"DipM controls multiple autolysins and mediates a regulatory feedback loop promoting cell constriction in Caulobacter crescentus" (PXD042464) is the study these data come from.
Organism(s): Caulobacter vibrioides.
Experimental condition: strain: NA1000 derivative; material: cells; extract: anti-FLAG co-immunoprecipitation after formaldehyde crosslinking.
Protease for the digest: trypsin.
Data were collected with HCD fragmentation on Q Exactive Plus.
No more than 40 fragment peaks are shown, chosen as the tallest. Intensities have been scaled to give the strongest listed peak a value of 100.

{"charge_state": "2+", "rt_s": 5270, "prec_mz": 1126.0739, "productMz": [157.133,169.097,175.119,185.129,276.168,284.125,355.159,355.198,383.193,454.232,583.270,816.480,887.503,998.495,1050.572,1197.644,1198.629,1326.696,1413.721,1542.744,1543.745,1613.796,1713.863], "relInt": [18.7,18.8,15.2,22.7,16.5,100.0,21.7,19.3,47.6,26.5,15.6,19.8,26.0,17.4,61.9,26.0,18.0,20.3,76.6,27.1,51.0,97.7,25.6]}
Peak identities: 157.13 [a2], 169.10 [int. AP], 175.12 [y1], 185.13 [b2], 276.17 [y2], 284.13 [int. PAD], 355.16 [int. APAD], 383.19 [int. PADV], 454.23 [int. PADVA], 583.27 [int. PADVAE], 816.48 [y7], 887.50 [y8], 998.50 [y18^2+], 1050.57 [y9], 1197.64 [y10], 1326.70 [y11], 1413.72 [y12], 1542.74 [y13], 1613.80 [y14]
Best hit: ALAPADVAESEFYAGWIALTR
Probability: 99%
Close rivals: none close
Modified residues: none
Chemical formula: C104H155N25O31
Precursor mass error: +0.5 ppm
Matched intensity: 86%
Cleavages seen: 12 of 20
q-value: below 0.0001
Neutral mass: 2250.133 Da
Residues the ladder does not order: A1-L2, P4-V7, G15-L19